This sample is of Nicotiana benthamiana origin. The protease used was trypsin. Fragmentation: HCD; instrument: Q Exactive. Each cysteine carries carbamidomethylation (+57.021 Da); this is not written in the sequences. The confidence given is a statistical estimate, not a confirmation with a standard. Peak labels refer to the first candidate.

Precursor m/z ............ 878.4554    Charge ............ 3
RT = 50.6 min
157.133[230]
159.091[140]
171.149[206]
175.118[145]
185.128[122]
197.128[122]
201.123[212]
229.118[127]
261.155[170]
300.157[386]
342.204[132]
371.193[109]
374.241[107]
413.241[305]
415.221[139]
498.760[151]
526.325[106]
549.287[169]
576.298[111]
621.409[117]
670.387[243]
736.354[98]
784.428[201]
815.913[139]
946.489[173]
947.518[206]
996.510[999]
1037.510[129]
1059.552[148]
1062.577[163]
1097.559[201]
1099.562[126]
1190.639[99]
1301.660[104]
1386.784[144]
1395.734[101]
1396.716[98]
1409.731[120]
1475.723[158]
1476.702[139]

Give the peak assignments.
157.133 a2; 185.128 b2; 201.123 int ID-CO; 229.118 int ID; 261.155 y3; 300.157 b3; 342.204 int IDL; 371.193 int DAAL; 374.241 y4; 413.241 b4; 498.760 y10++; 526.325 b5; 549.287 y11++; 670.387 y7; 784.428 y8; 946.489 b9; 996.510 y10; 1097.559 y11; 1301.660 y13; 1475.723 y15

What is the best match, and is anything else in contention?
- AIDLLYDAALVSSGFTPDNPAQLGGK (prob. 0.99)

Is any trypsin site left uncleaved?
Count: 0.

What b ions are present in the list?
b2, b3, b4, b5 and b9.

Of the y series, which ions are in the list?
y3, y4, y7, y8, y10, y11, y13 and y15.

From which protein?
Heat shock protein 83 (LOC104245104, A0A1U7YJI2, Nicotiana sylvestris), residues 719 to 744.